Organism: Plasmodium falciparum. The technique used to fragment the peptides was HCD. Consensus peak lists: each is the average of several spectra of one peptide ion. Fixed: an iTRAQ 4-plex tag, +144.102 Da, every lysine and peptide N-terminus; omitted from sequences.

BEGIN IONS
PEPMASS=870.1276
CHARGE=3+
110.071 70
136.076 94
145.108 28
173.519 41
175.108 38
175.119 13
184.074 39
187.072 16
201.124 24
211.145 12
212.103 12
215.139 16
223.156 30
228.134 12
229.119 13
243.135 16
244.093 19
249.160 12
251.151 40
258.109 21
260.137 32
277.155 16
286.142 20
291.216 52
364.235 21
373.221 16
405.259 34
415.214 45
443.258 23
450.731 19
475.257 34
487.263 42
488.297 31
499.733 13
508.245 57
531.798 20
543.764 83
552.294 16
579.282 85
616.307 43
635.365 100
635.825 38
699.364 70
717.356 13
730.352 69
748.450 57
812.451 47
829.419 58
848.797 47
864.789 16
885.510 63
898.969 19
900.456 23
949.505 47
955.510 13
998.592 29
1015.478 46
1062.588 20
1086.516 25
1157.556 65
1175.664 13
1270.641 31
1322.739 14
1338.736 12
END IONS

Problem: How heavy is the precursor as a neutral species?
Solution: Subtract 1.00728 from the m/z and multiply the result by 3: 2607.361 Da.

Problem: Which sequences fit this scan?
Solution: DLNENVADAALYLLHIFM[Oxidation]NK 0.99

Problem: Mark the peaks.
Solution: immonium H = 110.07; immonium Y = 136.08; cleaved tag = 145.11; AD internal = 187.07; LH-CO internal = 223.16; LN internal = 228.13; NE internal = 244.09; LY-CO internal = 249.16; LH internal = 251.15; ADA internal = 258.11; b1 = 260.14; LY internal = 277.16; VAD internal = 286.14; y1 = 291.22; LLH internal = 364.24; b2 = 373.22; y2 = 405.26; y6-CH4SO++ = 443.26; y6++ = 475.26; b3 = 487.26; y3-CH4SO = 488.30; y7++ = 531.80; y3 = 552.29; b4 = 616.31; y4-CH4SO = 635.37; y4 = 699.36; b5 = 730.35; y5-CH4SO = 748.45; y5 = 812.45; b6 = 829.42; precursor-CH4SO+++ = 848.80; y6-CH4SO = 885.51; b15++ = 898.97; b7 = 900.46; y6 = 949.51; b16++ = 955.51; y7-CH4SO = 998.59; b8 = 1015.48; y7 = 1062.59; b9 = 1086.52; b10 = 1157.56; y8 = 1175.66; b11 = 1270.64; y9 = 1338.74

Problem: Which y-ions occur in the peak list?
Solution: y1, y2, y3, y4, y5, y6, y7, y8 and y9.

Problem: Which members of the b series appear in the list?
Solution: b1, b2, b3, b4, b5, b6, b7, b8, b9, b10, b11, b15 and b16.

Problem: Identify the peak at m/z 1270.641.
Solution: You are looking at b11 at m/z 1270.641, which corresponds to the first 11 residues (DLNENVADAAL), charge 1+.